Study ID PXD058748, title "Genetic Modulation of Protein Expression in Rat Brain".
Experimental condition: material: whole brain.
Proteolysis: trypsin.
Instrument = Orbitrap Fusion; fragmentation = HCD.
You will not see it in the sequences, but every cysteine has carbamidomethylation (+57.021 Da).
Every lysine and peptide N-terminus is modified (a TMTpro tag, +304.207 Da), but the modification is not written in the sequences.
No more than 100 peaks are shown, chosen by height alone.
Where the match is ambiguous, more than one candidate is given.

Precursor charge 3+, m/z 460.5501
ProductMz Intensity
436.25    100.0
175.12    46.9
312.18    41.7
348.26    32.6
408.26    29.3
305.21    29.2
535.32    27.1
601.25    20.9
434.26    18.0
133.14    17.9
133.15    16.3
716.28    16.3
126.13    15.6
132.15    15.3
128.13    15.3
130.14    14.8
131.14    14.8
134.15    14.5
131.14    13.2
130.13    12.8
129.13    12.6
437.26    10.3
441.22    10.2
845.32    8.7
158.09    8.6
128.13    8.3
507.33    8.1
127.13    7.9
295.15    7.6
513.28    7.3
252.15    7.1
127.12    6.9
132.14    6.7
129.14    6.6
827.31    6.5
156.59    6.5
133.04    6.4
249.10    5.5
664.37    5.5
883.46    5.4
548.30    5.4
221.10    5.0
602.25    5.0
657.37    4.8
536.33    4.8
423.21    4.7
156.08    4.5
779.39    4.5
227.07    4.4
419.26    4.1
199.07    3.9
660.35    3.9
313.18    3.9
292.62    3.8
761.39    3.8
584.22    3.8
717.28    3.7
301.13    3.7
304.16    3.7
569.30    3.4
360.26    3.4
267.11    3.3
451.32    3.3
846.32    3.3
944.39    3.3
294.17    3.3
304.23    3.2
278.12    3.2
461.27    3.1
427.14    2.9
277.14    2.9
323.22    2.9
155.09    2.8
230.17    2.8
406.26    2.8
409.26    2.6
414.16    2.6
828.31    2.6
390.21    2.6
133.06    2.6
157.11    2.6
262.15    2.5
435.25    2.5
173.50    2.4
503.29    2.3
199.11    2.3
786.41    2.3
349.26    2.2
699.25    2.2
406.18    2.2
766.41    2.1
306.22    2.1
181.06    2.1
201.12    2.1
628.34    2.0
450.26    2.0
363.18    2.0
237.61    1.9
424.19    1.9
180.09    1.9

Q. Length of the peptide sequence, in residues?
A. Number of residues: 8.

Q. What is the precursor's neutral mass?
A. The m/z less the proton mass (1.00728), all multiplied by 3, is 1378.628 Da.

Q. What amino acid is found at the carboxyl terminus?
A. Arginine, written R.

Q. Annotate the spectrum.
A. 175.12 = y1, 312.18 = y2, 156.59 = y2(2+), 441.22 = y3, 601.25 = y4, 301.13 = y4(2+), 716.28 = y5, 845.32 = y6, 944.39 = y7, 436.25 = b1, 535.32 = b2, 664.37 = b3, 779.39 = b4, 157.11 = y1-H2O, 158.09 = y1-NH3, 294.17 = y2-H2O, 295.15 = y2-NH3, 423.21 = y3-H2O, 424.19 = y3-NH3, 584.22 = y4-NH3, 292.62 = y4-NH3(2+), 699.25 = y5-NH3, 827.31 = y6-H2O, 414.16 = y6-H2O(2+), 408.26 = a1, 507.33 = a2, 249.10 = int EH-H2O, 267.11 = int EH, 427.14 = int CEH, 133.04 = imm(C(cam)), 305.21 = cleaved tag, 126.13 = reporter ion, 127.12 = reporter ion, 127.13 = reporter ion, 128.13 = reporter ion, 128.13 = reporter ion, 129.13 = reporter ion, 129.14 = reporter ion, 130.13 = reporter ion, 130.14 = reporter ion, 131.14 = reporter ion, 131.14 = reporter ion, 132.14 = reporter ion, 132.15 = reporter ion, 133.14 = reporter ion, 133.15 = reporter ion, 134.15 = reporter ion, 306.22 = cleaved tag M+1, 313.18 = y2 M+1, 409.26 = a1 M+1, 437.26 = b1 M+1, 536.33 = b2 M+1, 602.25 = y4 M+1, 717.28 = y5 M+1, 828.31 = y6-H2O M+1, 846.32 = y6 M+1

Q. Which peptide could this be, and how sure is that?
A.
1. MVEDCEHR (99%)

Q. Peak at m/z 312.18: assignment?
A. At m/z 312.18 the ion is y2, which denotes the last 2 residues (HR), charge 1+.